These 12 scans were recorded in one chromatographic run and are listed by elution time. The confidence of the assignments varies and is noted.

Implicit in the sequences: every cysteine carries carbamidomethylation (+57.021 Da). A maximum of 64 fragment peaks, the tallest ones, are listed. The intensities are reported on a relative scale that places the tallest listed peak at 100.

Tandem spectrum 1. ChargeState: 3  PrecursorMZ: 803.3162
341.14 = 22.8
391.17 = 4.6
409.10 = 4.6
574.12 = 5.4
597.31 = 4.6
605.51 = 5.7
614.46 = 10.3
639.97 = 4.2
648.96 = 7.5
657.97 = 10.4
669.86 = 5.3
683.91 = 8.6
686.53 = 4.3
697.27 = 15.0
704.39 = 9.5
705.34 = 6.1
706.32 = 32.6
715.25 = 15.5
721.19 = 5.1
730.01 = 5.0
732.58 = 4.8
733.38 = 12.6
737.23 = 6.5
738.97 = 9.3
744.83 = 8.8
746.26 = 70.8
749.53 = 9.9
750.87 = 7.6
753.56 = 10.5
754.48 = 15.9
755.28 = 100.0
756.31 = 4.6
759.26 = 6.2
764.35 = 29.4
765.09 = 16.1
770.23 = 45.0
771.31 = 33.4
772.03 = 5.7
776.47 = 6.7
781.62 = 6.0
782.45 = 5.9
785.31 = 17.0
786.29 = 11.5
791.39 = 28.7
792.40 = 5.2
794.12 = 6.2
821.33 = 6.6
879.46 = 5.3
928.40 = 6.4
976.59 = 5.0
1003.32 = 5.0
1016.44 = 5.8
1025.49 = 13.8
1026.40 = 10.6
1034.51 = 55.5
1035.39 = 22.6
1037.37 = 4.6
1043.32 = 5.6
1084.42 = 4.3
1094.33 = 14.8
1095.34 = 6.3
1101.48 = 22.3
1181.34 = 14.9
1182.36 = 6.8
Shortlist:
1. TGSEHNGPM[Oxidation]DGQSGSETS[Phospho]PDPPK 0.55
2. TGSEHNGPM[Oxidation]DGQSGSET[Phospho]SPDPPK 0.15
3. TGS[Phospho]EHNGPM[Oxidation]DGQSGSETSPDPPK 0.10
4. TGSEHNGPM[Oxidation]DGQSGS[Phospho]ETSPDPPK 0.05
Localization is not certain.
What each peak is (best match): y3 341.14 | b12(2+) 614.46 | b13(2+) 657.97 | y13(2+) 683.91 | b16-18(2+) 785.31 | y7 821.33 | b18-98(2+) 879.46 | b20-18(2+) 1025.49 | b20(2+) 1034.51 | y9 1037.37 | y10 1094.33 | y10 isotope 1095.34 | y11 1181.34 | y11 isotope 1182.36

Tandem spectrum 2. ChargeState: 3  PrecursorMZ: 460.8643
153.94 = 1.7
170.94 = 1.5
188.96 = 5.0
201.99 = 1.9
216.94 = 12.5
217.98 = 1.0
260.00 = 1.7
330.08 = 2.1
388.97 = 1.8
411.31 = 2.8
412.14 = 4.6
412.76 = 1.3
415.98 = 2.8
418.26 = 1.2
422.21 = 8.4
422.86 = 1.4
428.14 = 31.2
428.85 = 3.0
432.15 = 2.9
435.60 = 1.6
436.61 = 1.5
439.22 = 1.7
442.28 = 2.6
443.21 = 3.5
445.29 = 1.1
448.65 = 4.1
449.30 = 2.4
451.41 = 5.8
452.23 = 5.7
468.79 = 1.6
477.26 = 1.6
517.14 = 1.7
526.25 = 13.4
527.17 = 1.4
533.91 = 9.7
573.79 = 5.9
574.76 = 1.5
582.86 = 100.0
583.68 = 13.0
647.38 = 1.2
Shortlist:
1. SELDT[Phospho]IDSQHR 0.55
2. SELDTIDS[Phospho]QHR 0.45
Localization is not certain.
What each peak is (best match): a2 188.96 | b2 216.94 | b3 330.08 | b8-98(2+) or y3-18 422.21 | y8(2+) or b9-18(2+) 526.25 | y9-98(2+) 533.91 | y9-18(2+) 573.79 | y9(2+) 582.86

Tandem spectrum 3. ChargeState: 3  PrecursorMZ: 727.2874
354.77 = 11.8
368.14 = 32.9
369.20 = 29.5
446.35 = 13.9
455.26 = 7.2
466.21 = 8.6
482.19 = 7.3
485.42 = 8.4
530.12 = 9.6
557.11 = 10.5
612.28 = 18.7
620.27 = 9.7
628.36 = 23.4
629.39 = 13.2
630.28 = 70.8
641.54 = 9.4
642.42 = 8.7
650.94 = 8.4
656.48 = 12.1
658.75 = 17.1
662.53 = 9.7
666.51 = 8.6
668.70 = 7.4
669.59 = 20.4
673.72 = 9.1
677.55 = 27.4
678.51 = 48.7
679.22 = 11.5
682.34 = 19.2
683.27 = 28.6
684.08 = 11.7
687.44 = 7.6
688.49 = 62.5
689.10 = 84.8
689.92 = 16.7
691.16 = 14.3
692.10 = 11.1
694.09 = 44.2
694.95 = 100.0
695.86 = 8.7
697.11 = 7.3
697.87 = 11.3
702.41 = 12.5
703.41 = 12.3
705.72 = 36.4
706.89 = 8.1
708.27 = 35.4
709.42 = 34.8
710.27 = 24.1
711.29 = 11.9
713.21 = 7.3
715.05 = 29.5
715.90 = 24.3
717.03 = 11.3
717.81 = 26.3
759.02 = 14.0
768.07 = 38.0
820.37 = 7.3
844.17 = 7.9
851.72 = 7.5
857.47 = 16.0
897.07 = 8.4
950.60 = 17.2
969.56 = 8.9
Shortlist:
1. [Acetyl]-AS[Phospho]PTS[Phospho]PGPEGGACTPQNPPR 0.70
2. [Acetyl]-AS[Phospho]PT[Phospho]SPGPEGGACTPQNPPR 0.05
Localization is not certain.
What each peak is (best match): y4-17 466.21 | y8(2+) 485.42 | precursor-98(3+) 694.95 | y6 708.27 | y15(2+) 768.07 | y16(2+) 851.72 | b17-98(2+) 857.47 | y18(2+) 950.60 | y8 969.56

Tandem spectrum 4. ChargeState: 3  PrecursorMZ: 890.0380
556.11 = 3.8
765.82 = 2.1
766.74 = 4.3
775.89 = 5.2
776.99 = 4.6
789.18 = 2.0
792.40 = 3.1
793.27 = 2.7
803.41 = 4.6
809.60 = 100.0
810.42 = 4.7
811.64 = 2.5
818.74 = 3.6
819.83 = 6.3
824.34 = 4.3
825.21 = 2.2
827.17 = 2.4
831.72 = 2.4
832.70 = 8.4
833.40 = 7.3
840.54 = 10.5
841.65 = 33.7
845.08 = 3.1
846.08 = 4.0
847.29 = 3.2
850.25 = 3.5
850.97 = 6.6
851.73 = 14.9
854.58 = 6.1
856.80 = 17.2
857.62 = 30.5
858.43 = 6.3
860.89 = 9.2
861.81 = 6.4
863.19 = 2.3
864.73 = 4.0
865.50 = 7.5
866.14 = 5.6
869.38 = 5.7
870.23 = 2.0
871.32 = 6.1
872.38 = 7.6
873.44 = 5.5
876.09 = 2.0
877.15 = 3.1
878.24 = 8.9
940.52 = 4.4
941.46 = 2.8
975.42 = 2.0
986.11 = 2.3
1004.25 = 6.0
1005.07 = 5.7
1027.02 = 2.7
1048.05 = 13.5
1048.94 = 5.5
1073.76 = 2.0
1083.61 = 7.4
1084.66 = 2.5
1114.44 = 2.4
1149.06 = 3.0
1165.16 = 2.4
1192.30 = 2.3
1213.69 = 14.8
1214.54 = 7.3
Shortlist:
1. ELPYASGAGDASDHSGS[Phospho]PEQQLDEK 0.45
2. ELPYASGAGDASDHS[Phospho]GSPEQQLDEK 0.20
3. ELPYASGAGDAS[Phospho]DHSGSPEQQLDEK 0.20
Localization is not certain.
What each peak is (best match): y23(3+) 809.60 | b17-18(2+) 832.70 | b18-98(2+) or b17(2+) 841.65 | precursor-98(3+) 857.62 | y20(2+) 1048.05 | y23(2+) 1213.69

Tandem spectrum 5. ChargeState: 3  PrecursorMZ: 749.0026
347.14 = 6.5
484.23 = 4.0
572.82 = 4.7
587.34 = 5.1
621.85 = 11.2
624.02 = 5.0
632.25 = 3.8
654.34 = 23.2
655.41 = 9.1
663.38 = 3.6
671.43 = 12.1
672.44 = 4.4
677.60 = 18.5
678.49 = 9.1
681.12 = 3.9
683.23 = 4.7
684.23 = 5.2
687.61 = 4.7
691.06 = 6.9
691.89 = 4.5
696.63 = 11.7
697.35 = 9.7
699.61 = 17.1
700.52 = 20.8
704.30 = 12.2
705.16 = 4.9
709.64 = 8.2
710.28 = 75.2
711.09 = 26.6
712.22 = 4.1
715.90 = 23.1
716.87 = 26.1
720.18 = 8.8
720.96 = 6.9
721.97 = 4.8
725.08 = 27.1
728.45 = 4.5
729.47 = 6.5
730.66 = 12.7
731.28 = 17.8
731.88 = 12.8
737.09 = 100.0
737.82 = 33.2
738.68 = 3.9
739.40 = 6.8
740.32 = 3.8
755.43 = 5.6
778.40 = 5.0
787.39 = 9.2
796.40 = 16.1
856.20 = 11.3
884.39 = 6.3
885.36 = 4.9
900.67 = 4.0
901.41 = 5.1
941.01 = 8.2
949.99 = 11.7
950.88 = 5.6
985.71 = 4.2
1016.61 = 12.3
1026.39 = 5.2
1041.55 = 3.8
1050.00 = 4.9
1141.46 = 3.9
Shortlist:
1. KAGS[Phospho]DGDIM[Oxidation]DSSTETPPISIK 0.55
2. KAGSDGDIM[Oxidation]DS[Phospho]STETPPISIK 0.20
3. KAGSDGDIM[Oxidation]DSS[Phospho]TETPPISIK 0.10
Localization is not certain.
What each peak is (best match): y3 347.14 | b11(2+) 587.34 | b12-18(2+) 621.85 | b13-98(2+) 632.25 | y6 654.34 | y6 isotope 655.41 | b14-18(2+) 737.09 | y7 755.43 | b15-18(2+) 787.39 | b15(2+) or a8 796.40 | b18-18(2+) 941.01 | b18(2+) 949.99

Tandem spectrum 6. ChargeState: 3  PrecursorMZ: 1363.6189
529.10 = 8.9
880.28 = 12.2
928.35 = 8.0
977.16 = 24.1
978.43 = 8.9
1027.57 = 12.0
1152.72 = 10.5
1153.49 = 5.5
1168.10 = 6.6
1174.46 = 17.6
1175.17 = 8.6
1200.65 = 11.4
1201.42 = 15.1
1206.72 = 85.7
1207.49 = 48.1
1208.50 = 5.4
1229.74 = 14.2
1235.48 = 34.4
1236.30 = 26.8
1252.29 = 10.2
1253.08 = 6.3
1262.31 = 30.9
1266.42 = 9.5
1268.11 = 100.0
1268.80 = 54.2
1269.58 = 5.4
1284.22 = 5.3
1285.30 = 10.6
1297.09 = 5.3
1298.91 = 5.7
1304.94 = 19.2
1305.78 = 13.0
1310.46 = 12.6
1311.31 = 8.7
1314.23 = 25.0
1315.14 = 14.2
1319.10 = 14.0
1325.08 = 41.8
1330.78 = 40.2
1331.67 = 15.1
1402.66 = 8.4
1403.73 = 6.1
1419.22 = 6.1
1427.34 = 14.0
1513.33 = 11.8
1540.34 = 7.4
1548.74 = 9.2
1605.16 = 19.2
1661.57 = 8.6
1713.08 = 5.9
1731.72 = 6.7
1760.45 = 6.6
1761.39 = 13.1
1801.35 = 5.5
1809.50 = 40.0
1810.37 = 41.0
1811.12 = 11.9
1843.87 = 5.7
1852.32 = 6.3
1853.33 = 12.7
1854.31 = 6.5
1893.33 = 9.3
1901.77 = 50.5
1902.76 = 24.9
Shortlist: unidentified

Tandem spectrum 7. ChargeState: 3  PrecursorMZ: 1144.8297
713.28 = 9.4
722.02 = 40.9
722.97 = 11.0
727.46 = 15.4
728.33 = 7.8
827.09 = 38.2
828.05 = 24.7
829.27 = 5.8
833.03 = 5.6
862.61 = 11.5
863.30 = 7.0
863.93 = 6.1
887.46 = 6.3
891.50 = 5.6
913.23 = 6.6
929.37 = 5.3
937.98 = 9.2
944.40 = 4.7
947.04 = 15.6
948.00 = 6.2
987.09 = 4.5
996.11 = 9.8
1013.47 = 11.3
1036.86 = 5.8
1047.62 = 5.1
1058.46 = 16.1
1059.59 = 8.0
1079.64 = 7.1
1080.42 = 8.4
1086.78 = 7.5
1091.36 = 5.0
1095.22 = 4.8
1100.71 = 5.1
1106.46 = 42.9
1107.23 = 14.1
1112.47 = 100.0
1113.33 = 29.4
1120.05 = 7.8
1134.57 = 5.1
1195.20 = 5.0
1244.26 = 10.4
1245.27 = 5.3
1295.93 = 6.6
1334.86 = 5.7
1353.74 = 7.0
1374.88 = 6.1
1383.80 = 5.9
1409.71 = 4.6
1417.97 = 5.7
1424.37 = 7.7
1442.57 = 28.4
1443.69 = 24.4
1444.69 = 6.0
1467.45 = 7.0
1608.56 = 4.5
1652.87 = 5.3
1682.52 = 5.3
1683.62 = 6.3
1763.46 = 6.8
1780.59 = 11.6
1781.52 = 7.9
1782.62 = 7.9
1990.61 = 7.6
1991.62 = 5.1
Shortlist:
1. LDGETAS[Phospho]DS[Phospho]ESRAETAPLPTSVDDTPEVLNR 0.30
2. LDGET[Phospho]AS[Phospho]DSESRAETAPLPTSVDDTPEVLNR 0.25
3. LDGET[Phospho]ASDS[Phospho]ESRAETAPLPTSVDDTPEVLNR 0.25
4. LDGETAS[Phospho]DSES[Phospho]RAETAPLPTSVDDTPEVLNR 0.10
Localization is not certain.
What each peak is (best match): y13(2+) 722.02 | y6 727.46 | y6 isotope 728.33 | y15(2+) 827.09 | y16(2+) 862.61 | y17(2+) 913.23 | b18-98(2+) 947.04 | b18(2+) 996.11 | y19(2+) 1013.47 | y9 1058.46 | y9 isotope 1059.59 | precursor-98(3+) 1112.47 | y21(2+) 1134.57 | y11 1244.26 | y11 isotope 1245.27 | b27-98(2+) 1417.97 | y13 1442.57 | y13 isotope 1443.69 | b28-98(2+) 1467.45 | b14 1608.56 | y15 1652.87 | b16-98 1682.52 | b16-98 isotope 1683.62 | b16 1780.59 | b16 isotope 1781.52 | b18 1990.61 | b18 isotope 1991.62

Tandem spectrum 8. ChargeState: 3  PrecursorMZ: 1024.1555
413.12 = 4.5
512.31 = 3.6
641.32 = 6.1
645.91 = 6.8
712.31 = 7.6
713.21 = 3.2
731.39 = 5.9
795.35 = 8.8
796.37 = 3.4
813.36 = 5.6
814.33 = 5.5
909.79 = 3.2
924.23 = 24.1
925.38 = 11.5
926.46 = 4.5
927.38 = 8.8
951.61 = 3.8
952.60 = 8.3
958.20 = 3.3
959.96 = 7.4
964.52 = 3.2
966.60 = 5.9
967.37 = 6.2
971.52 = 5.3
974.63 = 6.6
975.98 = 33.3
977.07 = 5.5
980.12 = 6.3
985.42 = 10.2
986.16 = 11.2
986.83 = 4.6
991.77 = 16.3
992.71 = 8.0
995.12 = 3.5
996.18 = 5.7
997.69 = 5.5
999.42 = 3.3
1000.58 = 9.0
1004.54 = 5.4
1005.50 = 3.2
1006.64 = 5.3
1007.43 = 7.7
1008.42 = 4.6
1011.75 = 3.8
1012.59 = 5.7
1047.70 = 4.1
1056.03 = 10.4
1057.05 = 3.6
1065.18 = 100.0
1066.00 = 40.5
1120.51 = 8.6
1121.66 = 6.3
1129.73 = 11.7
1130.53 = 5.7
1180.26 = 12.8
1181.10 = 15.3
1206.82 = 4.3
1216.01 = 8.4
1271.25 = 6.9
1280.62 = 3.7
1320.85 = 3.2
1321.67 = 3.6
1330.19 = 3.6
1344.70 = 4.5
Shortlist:
1. [Acetyl]-ATVVVEATEPEPSGSIGNPAASTS[Phospho]PSLSHR 0.50
2. [Acetyl]-ATVVVEATEPEPSGSIGNPAASTSPSLS[Phospho]HR 0.20
3. [Acetyl]-ATVVVEATEPEPSGSIGNPAASTSPS[Phospho]LSHR 0.10
4. [Acetyl]-ATVVVEATEPEPSGSIGNPAAST[Phospho]SPSLSHR 0.05
Localization is not certain.
What each peak is (best match): b4 413.12 | b6 641.32 | b7 712.31 | b7 isotope 713.21 | b8-18 795.35 | b8-18 isotope 796.37 | b8 813.36 | y8 964.52 | precursor-98(3+) 991.77 | y21-18(2+) 1056.03 | y21(2+) 1065.18 | y22-18(2+) 1120.51 | y22(2+) 1129.73 | y23(2+) 1180.26 | y24(2+) 1216.01

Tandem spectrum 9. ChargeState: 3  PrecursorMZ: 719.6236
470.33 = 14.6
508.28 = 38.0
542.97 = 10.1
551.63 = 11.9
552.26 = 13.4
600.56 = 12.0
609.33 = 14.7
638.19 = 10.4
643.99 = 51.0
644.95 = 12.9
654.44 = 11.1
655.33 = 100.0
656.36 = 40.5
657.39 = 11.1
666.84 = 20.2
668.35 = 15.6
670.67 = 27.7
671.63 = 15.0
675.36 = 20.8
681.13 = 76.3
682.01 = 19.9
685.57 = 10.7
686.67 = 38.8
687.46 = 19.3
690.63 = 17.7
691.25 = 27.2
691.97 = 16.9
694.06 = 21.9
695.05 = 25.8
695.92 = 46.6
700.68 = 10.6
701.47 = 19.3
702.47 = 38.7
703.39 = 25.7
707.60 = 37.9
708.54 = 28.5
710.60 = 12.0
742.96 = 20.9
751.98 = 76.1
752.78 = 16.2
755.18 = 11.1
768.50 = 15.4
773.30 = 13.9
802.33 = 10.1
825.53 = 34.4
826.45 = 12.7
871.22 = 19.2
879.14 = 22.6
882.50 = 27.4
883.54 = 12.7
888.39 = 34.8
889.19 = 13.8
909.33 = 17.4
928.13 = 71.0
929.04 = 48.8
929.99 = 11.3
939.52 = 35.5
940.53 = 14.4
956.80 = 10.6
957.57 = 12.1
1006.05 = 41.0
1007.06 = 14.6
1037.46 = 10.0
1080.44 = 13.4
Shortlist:
1. GASS[Phospho]PDM[Oxidation]EPSYGGGLFDM[Oxidation]VK 0.80
2. GAS[Phospho]SPDM[Oxidation]EPSYGGGLFDM[Oxidation]VK 0.20
Localization is not certain.
What each peak is (best match): y4 508.28 | y10(2+) 552.26 | y12(2+) 643.99 | y5 655.33 | y5 isotope 656.36 | b13(2+) 666.84 | precursor-98(3+) 686.67 | b15(2+) 751.98 | y6 768.50 | b8-98 773.30 | y7 or b16(2+) 825.53 | b8 871.22 | y8 882.50 | y8 isotope 883.54 | y16(2+) 888.39 | y9 939.52 | y9 isotope 940.53 | b19(2+) 1006.05

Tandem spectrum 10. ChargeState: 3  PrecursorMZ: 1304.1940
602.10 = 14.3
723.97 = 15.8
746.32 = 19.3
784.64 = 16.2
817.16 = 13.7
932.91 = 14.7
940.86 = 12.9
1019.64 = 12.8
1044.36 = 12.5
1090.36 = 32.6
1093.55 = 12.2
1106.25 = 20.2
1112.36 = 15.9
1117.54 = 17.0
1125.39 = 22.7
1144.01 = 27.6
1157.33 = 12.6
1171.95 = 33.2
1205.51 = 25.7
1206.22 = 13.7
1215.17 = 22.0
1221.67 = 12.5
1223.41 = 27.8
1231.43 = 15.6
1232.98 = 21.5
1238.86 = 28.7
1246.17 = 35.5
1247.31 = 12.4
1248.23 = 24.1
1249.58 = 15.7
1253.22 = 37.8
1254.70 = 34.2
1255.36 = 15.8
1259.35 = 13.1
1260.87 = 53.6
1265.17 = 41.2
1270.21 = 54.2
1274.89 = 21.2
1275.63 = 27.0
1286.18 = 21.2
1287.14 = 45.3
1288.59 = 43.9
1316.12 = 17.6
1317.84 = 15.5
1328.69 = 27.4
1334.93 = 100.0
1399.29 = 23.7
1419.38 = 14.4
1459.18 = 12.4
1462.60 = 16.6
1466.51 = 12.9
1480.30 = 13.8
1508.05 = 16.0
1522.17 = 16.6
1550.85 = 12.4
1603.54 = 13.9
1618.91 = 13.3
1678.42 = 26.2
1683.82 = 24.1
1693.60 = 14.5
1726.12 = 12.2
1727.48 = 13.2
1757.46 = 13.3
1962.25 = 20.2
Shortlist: no confident match

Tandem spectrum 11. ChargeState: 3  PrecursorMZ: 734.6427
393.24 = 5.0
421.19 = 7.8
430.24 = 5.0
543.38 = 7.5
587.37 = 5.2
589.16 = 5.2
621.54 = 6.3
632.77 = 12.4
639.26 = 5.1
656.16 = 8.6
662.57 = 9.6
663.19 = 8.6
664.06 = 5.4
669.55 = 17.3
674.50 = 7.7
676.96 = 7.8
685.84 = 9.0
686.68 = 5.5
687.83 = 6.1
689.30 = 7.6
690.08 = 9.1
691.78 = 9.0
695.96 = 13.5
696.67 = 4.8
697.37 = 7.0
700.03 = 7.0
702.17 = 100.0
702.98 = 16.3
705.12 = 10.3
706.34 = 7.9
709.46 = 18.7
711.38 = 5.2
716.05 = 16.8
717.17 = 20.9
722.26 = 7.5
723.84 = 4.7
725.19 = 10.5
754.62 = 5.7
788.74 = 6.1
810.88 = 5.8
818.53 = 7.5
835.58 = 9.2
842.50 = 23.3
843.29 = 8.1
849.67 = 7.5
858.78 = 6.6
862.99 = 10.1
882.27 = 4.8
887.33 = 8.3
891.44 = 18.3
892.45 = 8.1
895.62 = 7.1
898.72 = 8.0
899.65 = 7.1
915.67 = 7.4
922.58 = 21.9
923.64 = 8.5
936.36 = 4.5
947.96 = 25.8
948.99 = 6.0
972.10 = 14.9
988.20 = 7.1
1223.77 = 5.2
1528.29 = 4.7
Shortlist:
1. [Gln->pyro-Glu]-QPVIGDQNS[Phospho]DS[Phospho]DEMLAVLK 0.90
What each peak is: b4 421.19 | y4 430.24 | y6 674.50 | precursor-98(3+) 702.17 | b13-98(2+) 716.05 | b8 835.58 | y15-98(2+) 842.50 | y14(2+) 862.99 | y15(2+) 891.44 | b16(2+) 922.58 | y16(2+) 947.96 | b17(2+) 972.10

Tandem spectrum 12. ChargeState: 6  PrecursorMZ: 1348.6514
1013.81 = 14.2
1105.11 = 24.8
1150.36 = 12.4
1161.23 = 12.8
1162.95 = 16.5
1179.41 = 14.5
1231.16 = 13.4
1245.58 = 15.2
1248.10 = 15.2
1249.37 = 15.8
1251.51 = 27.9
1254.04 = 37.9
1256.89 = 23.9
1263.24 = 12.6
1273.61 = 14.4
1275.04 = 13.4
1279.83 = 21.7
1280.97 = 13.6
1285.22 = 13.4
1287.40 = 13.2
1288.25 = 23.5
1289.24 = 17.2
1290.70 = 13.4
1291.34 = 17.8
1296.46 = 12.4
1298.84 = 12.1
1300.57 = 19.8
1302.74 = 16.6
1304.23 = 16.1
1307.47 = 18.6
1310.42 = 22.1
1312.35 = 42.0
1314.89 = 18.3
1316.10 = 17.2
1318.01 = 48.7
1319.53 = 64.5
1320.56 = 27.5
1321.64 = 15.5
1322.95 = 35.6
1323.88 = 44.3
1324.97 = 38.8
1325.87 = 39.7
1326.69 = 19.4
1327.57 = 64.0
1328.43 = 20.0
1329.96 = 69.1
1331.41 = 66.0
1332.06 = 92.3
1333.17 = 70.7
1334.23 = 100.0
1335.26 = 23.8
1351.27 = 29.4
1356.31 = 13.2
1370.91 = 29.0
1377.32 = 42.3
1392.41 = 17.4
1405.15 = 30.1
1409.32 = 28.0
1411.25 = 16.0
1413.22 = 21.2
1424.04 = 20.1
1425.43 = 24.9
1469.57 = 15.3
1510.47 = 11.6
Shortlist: not identified

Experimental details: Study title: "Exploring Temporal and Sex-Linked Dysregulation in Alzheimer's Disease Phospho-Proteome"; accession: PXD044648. The origin of the sample is Mus musculus. Experimental condition: material: hippocampus; time: 9 months of age; extract: TiO2-enriched phosphopeptides. Protease used: trypsin. The fragmentation method was CID, and the measurements were made on LTQ Orbitrap Elite. Fragment tolerance: 0.5 m/z.